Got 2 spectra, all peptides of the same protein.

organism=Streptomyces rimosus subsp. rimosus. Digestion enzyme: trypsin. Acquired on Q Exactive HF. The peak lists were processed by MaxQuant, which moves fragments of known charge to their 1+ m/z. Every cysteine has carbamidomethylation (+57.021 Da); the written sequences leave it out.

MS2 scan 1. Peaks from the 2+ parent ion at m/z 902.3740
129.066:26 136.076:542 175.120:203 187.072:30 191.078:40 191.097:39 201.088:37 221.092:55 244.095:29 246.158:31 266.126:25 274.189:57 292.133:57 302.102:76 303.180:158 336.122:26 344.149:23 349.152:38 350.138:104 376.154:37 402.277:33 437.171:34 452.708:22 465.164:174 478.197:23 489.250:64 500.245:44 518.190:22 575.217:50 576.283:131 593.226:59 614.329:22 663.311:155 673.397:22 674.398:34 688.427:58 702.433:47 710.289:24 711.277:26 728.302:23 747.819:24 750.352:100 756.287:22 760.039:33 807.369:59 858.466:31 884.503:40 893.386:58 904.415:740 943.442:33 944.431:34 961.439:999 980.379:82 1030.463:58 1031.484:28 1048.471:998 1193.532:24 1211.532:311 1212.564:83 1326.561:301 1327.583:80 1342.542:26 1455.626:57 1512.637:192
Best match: GAYGEDYSGPGSSSGGAER - firm
Annotated peaks:
129.066 26 b2
136.076 542 imm. Y
175.120 203 y1
187.072 30 int(GE)
191.078 40 unassigned
191.097 39 unassigned
201.088 37 int(AE)
221.092 55 int(YG)
244.095 29 unassigned
246.158 31 unassigned
266.126 25 unassigned
274.189 57 unassigned
292.133 57 b3
302.102 76 int(GED)
303.180 158 unassigned
336.122 26 unassigned
344.149 23 unassigned
349.152 38 b4
350.138 104 int(YGE)
376.154 37 unassigned
402.277 33 unassigned
437.171 34 unassigned
452.708 22 y10++
465.164 174 int(YGED)
478.197 23 b5
489.250 64 y5
500.245 44 unassigned
518.190 22 unassigned
575.217 50 b6-H2O
576.283 131 y6
593.226 59 b6
614.329 22 unassigned
663.311 155 y7
673.397 22 unassigned
674.398 34 unassigned
688.427 58 unassigned
702.433 47 unassigned
710.289 24 unassigned
711.277 26 unassigned
728.302 23 y15++
747.819 24 y16-H2O++
750.352 100 y8
756.287 22 b7
760.039 33 unassigned
807.369 59 y9
858.466 31 unassigned
884.503 40 unassigned
893.386 58 prec-H2O++
904.415 740 y10
943.442 33 y11-H2O
944.431 34 y11-NH3
961.439 999 y11
980.379 82 unassigned
1030.463 58 y12-H2O
1031.484 28 unassigned
1048.471 998 y12
1193.532 24 y13-H2O
1211.532 311 y13
1212.564 83 unassigned
1326.561 301 y14
1327.583 80 unassigned
1342.542 26 unassigned
1455.626 57 y15
1512.637 192 y16

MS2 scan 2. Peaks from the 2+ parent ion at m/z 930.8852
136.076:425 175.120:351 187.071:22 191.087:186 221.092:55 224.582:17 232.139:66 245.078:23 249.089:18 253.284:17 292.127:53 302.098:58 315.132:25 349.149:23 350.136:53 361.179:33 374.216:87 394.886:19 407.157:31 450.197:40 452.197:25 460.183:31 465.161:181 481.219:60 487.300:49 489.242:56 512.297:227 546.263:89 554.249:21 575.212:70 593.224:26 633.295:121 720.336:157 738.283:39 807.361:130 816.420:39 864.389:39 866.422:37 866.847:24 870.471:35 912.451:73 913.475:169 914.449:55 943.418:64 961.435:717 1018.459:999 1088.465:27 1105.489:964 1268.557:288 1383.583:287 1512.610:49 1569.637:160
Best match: GAYGEDYSGPGSSSGGAERG - firm
Annotated peaks:
136.076 425 imm. Y
175.120 351 unassigned
187.071 22 int(GE)
191.087 186 unassigned
221.092 55 int(YG)
224.582 17 unassigned
232.139 66 y2
245.078 23 int(ED)
249.089 18 unassigned
253.284 17 unassigned
292.127 53 b3
302.098 58 int(GED)
315.132 25 int(GGAE)
349.149 23 b4
350.136 53 int(YGE)
361.179 33 y3
374.216 87 unassigned
394.886 19 unassigned
407.157 31 unassigned
450.197 40 unassigned
452.197 25 unassigned
460.183 31 b5-H2O
465.161 181 int(YGED)
481.219 60 y11++
487.300 49 unassigned
489.242 56 y5
512.297 227 unassigned
546.263 89 y6
554.249 21 unassigned
575.212 70 b6-H2O
593.224 26 b6
633.295 121 y7
720.336 157 y8
738.283 39 b7-H2O
807.361 130 y9
816.420 39 unassigned
864.389 39 y10
866.422 37 unassigned
866.847 24 y18++
870.471 35 unassigned
912.451 73 unassigned
913.475 169 unassigned
914.449 55 unassigned
943.418 64 y11-H2O
961.435 717 y11
1018.459 999 y12
1088.465 27 y13-NH3
1105.489 964 y13
1268.557 288 y14
1383.583 287 y15
1512.610 49 y16
1569.637 160 y17

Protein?
tRNA (adenine(58)-N(1))-methyltransferase TrmI (trmI, A0ABY3ZB07).

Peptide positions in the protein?
GAYGEDYSGPGSSSGGAER (283-301), GAYGEDYSGPGSSSGGAERG (283-302).

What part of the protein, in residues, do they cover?
20 of 302 residues (7%).